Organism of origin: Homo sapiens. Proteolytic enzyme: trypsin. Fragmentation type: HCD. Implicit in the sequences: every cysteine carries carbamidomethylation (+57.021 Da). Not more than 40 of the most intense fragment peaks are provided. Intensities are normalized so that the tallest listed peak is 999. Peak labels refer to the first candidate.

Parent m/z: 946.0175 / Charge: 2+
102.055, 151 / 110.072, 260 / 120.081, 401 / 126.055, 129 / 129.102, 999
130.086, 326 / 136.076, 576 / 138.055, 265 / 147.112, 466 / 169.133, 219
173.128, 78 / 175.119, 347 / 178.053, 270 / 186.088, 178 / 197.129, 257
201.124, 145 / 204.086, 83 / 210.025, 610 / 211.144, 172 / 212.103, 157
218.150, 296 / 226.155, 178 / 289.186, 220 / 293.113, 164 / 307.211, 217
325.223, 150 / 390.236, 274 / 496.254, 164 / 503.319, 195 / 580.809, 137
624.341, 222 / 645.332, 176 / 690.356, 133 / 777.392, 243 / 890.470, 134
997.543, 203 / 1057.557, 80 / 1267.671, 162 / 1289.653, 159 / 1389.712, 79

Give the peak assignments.
  147.11 y1
  218.15 y2
  289.19 y3
  390.24 y4
  503.32 y5
  1057.56 y9
  226.16 b2
  325.22 b3
  624.34 b7
  997.54 b10
  580.81 b11 2+
  1289.65 b12
  645.33 b12 2+
  129.10 y1-H2O
  130.09 y1-NH3
  201.12 y2-NH3
  307.21 b3-H2O
  169.13 PV-CO internal
  186.09 NA internal
  197.13 PV internal
  211.14 PL internal
  293.11 YE internal
  496.25 PVGGNA internal
  102.06 immonium E
  136.08 immonium Y

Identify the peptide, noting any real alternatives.
KPVGGNAPLYYEVLTAAK [near certain]

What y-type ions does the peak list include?
y1, y2, y3, y4, y5 and y9.

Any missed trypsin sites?
None present.

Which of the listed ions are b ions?
b2, b3, b7, b10, b11 and b12.

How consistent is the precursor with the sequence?
theoretical_mz=946.0198; error=-2.5 ppm.